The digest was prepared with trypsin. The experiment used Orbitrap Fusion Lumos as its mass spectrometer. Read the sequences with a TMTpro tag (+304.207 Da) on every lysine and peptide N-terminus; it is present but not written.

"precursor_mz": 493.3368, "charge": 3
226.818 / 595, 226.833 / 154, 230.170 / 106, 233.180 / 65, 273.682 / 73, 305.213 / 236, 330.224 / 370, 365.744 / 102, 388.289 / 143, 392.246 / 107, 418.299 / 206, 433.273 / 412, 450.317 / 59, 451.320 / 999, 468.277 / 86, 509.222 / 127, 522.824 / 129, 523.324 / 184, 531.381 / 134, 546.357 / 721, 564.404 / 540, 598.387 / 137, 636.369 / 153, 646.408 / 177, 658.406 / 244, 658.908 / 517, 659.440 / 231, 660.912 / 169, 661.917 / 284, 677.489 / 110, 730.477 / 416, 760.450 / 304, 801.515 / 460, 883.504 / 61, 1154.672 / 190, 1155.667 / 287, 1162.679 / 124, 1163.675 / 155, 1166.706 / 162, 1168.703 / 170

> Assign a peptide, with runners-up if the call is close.
QILAALIK
Probability correct: 99%

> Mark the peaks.
whole tag at 305.213; b1 at 433.273; y1 at 451.320; b2 at 546.357; y2 at 564.404; b3 at 659.440; y3 at 677.489; b4 at 730.477; b5 at 801.515